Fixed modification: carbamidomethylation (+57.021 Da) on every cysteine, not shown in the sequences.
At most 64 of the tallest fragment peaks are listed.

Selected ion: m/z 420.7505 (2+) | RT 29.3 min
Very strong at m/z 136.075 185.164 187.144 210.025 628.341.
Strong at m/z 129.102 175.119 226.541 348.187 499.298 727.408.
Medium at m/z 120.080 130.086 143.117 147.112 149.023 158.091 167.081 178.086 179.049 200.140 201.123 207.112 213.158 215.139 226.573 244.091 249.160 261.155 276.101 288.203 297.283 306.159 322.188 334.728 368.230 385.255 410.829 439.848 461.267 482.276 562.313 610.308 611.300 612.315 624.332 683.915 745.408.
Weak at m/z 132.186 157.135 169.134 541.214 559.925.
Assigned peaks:
628.341 → y5
185.164 → a2
175.119 → y1
727.408 → y6
499.298 → y4
213.158 → b2
385.255 → y3
306.159 → y5-17^2
368.230 → y3-17
158.091 → y1-17
288.203 → y2
482.276 → y4-17
First choice: IVENPIR
Confidence in the match: 99%
Modifications: none | Chemical formula: C37H65N11O11 | Mass error: -0.1 ppm | Matched intensity: 35% | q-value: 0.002 | From protein: Purine nucleoside phosphorylase (CBS1_08990, A0ABX5QTJ5) | Protein's organism: Fervidobacterium changbaicum | Neutral mass: 839.486 Da | Peptide ends: one end was not made by the enzyme | Residues the ladder does not order: none

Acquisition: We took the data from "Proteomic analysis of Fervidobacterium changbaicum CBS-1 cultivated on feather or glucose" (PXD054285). The sample is from Fervidobacterium changbaicum. Sample conditions: strain: CBS-1; genome: CP026721. Enzymatic digestion was performed using trypsin. Instrument for these spectra: Orbitrap Exploris 480.